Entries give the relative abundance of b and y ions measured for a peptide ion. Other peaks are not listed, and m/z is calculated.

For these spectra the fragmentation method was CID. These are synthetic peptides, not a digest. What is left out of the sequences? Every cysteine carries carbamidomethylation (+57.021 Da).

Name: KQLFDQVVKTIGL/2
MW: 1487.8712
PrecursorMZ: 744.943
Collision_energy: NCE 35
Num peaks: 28
257.161 2 b2+
302.207 2 y3+
370.245 4 b3+
403.255 5 y4+
430.237 1 b7++
486.790 2 y9++
517.313 11 b4+
531.350 30 y5+
543.819 9 b9++
560.324 1 y10++
594.343 25 b10++
616.866 2 y11++
630.419 22 y6+
632.340 39 b5+
650.885 100 b11++
679.396 23 b12++
680.895 4 y12++
729.487 5 y7+
760.399 7 b6+
857.545 19 y8+
859.467 32 b7+
958.536 79 b8+
972.572 11 y9+
1086.631 35 b9+
1119.641 10 y10+
1187.678 5 b10+
1232.725 14 y11+
1360.783 6 y12+

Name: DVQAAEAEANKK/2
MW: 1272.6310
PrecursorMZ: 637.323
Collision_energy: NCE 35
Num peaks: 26
215.103 14 b2+
275.208 5 y2+
330.687 3 y6++
343.161 30 b3+
389.251 9 y3+
395.209 1 y7++
414.198 30 b4+
430.727 1 y8++
460.288 32 y4+
466.246 10 y9++
485.235 20 b5+
530.275 72 y10++
564.270 5 b11++
579.809 53 y11++
589.330 32 y5+
614.278 28 b6+
660.367 59 y6+
685.315 11 b7+
789.410 82 y7+
814.358 13 b8+
860.447 95 y8+
885.395 6 b9+
931.484 100 y9+
999.438 3 b10+
1059.543 19 y10+
1127.533 4 b11+